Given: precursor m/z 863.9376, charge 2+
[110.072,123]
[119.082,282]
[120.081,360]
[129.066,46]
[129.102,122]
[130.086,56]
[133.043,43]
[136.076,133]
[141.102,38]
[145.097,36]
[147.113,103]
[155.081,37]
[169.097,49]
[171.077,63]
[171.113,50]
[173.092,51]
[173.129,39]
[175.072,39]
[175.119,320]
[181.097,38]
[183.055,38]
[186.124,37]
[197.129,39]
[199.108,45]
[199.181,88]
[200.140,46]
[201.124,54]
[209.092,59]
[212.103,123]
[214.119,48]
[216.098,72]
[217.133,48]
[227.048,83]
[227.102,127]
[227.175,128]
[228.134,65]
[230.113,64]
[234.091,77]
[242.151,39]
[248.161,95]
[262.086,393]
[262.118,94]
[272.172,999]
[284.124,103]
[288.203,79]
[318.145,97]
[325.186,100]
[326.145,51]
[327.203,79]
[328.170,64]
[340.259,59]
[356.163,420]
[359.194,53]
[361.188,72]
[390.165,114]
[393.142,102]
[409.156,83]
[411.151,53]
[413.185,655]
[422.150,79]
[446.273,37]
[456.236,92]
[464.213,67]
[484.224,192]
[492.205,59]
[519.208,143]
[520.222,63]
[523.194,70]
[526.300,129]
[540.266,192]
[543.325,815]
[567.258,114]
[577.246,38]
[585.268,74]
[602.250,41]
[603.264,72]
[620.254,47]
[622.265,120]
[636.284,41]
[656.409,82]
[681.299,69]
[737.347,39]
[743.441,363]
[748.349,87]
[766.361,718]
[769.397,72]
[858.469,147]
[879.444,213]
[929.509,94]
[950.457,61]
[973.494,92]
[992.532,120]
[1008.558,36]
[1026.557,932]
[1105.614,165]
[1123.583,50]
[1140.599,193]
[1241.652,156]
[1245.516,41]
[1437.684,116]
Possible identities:
#1 TC(cam)FNVLLLPEYETK | 99%
Elemental formula: C79H123N17O24S
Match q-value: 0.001
Termini: one end was not made by the enzyme
Order not fixed by the main ion series: T1-C2, P9-E10, Y11-E12
Interpreted peaks: 120.081 (Imm-F) | 129.102 (y1-H2O) | 130.086 (y1-NH3) | 133.043 (Imm-C(cam)) | 136.076 (Imm-Y) | 147.113 (y1) | 234.091 (a2) | 248.161 (y2) | 262.086 (b2) | 327.203 (NVL internal) | 340.259 (LLL internal) | 359.194 (y3-H2O) | 361.188 (FNV internal) | 390.165 (PEY internal) | 409.156 (b3) | 422.150 (C(cam)FN internal) | 519.208 (PEYE internal) | 523.194 (b4) | 540.266 (y4) | 620.254 (PEYET internal) | 622.265 (b5) | 748.349 (y6-H2O) | 766.361 (y6) | 879.444 (y7) | 992.532 (y8) | 1105.614 (y9)

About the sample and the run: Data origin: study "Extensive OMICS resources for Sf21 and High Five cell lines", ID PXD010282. The study covers Spodoptera frugiperda and Trichoplusia ni. Experimental condition: strain: Sf21; material: cells; extract: tryptic peptides, high pH reversed-phase prefractionated; method: MaxQuant Andromeda peak list, HCD FTMS. Proteolytic enzyme: trypsin. Processing: isotope clusters collapsed and converted to charge 1; other peaks left as measured.